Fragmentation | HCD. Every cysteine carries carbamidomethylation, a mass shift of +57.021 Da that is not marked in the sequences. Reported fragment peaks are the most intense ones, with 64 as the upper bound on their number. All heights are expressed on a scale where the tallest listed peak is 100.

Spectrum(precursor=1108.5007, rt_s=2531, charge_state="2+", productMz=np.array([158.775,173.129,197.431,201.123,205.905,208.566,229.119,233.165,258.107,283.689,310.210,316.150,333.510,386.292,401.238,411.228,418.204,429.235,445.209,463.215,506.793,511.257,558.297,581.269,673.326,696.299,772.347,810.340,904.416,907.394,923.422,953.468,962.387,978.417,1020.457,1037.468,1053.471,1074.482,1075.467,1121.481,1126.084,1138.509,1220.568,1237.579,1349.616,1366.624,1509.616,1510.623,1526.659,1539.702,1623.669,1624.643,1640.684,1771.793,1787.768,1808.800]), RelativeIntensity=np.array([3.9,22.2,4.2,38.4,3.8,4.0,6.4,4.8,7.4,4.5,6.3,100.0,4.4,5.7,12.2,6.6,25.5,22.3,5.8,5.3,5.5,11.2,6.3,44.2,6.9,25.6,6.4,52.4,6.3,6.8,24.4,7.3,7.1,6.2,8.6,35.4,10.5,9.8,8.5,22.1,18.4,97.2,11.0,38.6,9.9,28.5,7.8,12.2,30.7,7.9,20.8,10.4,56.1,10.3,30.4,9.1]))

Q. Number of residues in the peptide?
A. Length: 18 residues.

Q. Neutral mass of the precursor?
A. Subtract 1.00728 from the m/z and multiply the result by 2: 2214.987 Da.

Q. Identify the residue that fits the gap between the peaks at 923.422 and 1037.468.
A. Peak-to-peak difference 114.046; matches asparagine (N), residue mass 114.043.

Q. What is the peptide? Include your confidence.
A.
  SLDLFNCEVTNLNDYREN: 99%

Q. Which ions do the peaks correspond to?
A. {"418.204": "y3", "581.269": "y4", "696.299": "y5", "810.340": "y6", "923.422": "y7", "1037.468": "y8", "1138.509": "y9", "1237.579": "y10", "1366.624": "y11", "1526.659": "y12", "1640.684": "y13", "1787.768": "y14", "201.123": "b2", "316.150": "b3", "429.235": "b4", "1121.481": "y9-NH3", "1220.568": "y10-NH3", "1349.616": "y11-NH3", "1509.616": "y12-NH3", "1623.669": "y13-NH3", "411.228": "b4-H2O", "558.297": "b5-H2O", "673.326": "b6-NH3", "962.387": "b8-NH3", "173.129": "a2", "401.238": "a4", "229.119": "internal LD", "1510.623": "y12-NH3 isotope"}